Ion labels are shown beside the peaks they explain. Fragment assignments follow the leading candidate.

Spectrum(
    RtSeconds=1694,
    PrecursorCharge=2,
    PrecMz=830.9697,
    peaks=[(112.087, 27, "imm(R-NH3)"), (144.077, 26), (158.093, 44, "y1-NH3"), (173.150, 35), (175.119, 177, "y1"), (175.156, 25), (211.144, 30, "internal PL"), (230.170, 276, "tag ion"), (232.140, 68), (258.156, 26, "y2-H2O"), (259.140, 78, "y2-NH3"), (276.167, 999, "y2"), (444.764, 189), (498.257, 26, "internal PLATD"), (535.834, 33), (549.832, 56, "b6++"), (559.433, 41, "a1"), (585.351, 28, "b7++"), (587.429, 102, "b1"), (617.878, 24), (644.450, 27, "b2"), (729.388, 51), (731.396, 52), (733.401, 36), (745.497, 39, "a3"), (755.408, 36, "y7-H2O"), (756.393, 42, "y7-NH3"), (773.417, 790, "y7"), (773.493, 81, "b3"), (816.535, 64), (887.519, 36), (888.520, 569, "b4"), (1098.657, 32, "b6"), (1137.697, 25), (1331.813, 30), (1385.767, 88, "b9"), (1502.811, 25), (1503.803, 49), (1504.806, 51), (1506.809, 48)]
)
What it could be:
1. [+229.1629]-K[+229.1629]GEDPLATDTR (99%)
Modified residues: a TMT 6/10/11-plex tag on the N-terminus and a TMT 6/10/11-plex tag on K1 | Chemical formula: C65[13C]8H123N17[15N]2O24 | Calculated mass: 1659.9197 Da | Error: +3.1 ppm | Organism: Mus musculus | Observed mass: 1659.925 Da | Residues whose order the peaks leave open: P5-L6, T8-D9

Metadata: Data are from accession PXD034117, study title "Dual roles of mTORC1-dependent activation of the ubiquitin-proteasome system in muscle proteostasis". The biological material was derived from Mus musculus. Recorded for this sample: material: skeletal muscle. The digesting enzyme was trypsin. Measurements were performed with Q Exactive HF as the instrument.